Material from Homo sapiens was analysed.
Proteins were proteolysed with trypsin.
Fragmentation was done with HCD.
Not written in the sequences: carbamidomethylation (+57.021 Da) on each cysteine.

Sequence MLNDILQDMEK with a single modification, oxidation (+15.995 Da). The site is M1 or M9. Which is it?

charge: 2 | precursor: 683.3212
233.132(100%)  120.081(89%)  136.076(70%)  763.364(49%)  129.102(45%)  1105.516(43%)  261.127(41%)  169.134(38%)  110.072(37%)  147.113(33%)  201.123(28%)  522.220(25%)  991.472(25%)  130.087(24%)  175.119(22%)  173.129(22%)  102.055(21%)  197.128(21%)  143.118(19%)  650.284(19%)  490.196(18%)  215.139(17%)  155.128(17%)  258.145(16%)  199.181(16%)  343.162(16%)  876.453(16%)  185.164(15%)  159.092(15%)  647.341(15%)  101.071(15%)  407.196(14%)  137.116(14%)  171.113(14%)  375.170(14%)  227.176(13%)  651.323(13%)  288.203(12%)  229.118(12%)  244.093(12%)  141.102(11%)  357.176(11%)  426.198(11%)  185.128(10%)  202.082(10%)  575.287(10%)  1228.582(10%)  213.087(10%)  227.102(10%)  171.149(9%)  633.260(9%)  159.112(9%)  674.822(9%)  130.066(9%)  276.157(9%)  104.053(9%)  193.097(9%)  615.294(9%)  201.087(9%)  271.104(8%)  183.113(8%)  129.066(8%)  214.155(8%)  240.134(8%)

The site turns out to be M1: M(ox)LNDILQDMEK. It is M1, and not M9, that fits b2+ at 261.127, y6+ at 763.364 and y9+ at 1105.516.

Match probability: 99%
Annotated peaks: 101.07 (Q immonium) | 102.06 (E immonium) | 104.05 (M immonium) | 129.10 (y1-H2O+) | 130.09 (y1-NH3+) | 147.11 (y1+) | 197.13 (b2-CH4SO+) | 233.13 (a2+) | 258.15 (y2-H2O+) | 261.13 (b2+) | 276.16 (y2+) | 343.16 (internal-LND) | 357.18 (internal-LQD) | 375.17 (b3+) | 407.20 (y3+) | 426.20 (b4-CH4SO+) | 490.20 (b4+) | 522.22 (y4+) | 633.26 (y5-NH3+) | 650.28 (y5+) | 651.32 (p-CH4SO++) | 763.36 (y6+) | 876.45 (y7+) | 991.47 (y8+) | 1105.52 (y9+)